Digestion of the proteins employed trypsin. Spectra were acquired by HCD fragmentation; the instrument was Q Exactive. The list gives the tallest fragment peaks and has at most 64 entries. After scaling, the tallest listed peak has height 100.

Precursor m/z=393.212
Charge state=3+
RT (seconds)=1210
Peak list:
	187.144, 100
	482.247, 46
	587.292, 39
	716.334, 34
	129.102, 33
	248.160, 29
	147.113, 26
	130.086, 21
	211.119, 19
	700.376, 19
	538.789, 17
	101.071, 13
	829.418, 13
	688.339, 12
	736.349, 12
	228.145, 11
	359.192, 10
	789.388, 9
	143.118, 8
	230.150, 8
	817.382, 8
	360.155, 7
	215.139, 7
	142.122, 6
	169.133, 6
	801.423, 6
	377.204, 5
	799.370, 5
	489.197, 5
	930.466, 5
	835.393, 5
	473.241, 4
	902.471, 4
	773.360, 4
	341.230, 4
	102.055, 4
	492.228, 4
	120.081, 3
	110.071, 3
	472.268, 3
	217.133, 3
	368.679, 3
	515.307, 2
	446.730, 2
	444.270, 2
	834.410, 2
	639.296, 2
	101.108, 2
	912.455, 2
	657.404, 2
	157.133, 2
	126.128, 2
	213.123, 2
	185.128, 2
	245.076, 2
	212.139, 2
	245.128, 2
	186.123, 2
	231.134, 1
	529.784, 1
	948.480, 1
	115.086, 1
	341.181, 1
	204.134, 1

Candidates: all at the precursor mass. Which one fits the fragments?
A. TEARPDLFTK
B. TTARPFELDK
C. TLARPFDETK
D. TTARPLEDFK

Candidate C. Matching the b and y ions to the spectrum gives 4 for A, 2 for B, 13 for C and 2 for D.

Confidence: 0.99
Peak identities: 101.108 imm. K, 102.055 imm. E, 120.081 imm. F, 129.102 y1-H2O, 130.086 y1-NH3, 147.113 y1, 157.133 internal LA-CO, 185.128 internal LA, 187.144 a2, 215.139 b2, 217.133 internal PF-CO, 228.145 internal AR, 230.150 y2-H2O, 231.134 y2-NH3, 245.076 internal DE, 245.128 internal PF, 248.160 y2, 341.230 internal LAR, 359.192 y3-H2O, 360.155 internal PFD, 368.679 y6 2+, 377.204 y3, 446.730 y7 2+, 472.268 internal ARPF, 473.241 y8-H2O 2+, 482.247 y8 2+, 489.197 internal PFDE, 492.228 y4, 529.784 y9-H2O 2+, 538.789 y9 2+, 639.296 y5, 736.349 y6, 801.423 b7, 902.471 a8, 912.455 b8-H2O, 930.466 b8